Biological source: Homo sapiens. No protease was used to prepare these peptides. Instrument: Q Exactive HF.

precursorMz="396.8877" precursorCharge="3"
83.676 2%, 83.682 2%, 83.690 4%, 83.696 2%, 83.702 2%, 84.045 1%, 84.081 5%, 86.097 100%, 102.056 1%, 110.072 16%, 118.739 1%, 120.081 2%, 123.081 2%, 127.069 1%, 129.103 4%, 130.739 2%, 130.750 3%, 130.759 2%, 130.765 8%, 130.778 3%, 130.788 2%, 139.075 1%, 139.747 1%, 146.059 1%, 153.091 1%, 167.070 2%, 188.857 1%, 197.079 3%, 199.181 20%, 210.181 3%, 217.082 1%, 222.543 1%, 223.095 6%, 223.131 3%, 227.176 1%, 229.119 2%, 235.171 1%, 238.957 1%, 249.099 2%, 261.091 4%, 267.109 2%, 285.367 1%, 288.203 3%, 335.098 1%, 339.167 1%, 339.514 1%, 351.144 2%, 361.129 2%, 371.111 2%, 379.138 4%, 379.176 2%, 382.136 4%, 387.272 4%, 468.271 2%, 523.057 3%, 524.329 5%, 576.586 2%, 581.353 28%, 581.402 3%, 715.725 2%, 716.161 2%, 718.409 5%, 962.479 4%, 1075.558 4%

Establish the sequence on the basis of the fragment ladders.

Taking the precursor at m/z 396.8877 with its charge of 3+, we get a neutral mass of 1187.641 Da.

From a start of water plus a proton (19.018), the y ions read from the C-terminal end:
y2 288.203: +269.185 = possibly L/I + R (order not shown)
y3 387.272: +99.069 = V
y4 524.329: +137.057 = H
y5 581.353: +57.024 = G
y6 718.409: +137.056 = H
y8 962.479: +244.070 = possibly D + E, or M(+15.99) + P (order not shown)
y9 1075.558: +113.079 = L/I
Step from the last y ion to MH+: 113.09 = L/I

Sequence with mass gaps: LL{244.070}HGHV{269.185}. L is written for L/I.

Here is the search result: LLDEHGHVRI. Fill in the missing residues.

244.070: DE, 244.070 by calculation
269.185: RI, 269.185 by calculation
The peptide's calculated mass is 1187.641 Da.

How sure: high
Annotated peaks: {"y(2)": 288.203, "y(3)": 387.272, "y(4)": 524.329, "y(5)": 581.353, "y(6)": 718.409, "y(8)": 962.479, "y(9)": 1075.558, "b(2)": 227.176, "a(2)": 199.181, "LD internal": 229.119, "EH-H2O internal": 249.099, "EH internal": 267.109, "DEH internal": 382.136, "immonium E-H2O": 84.045, "immonium L/I": 86.097, "immonium E": 102.056, "immonium H": 110.072}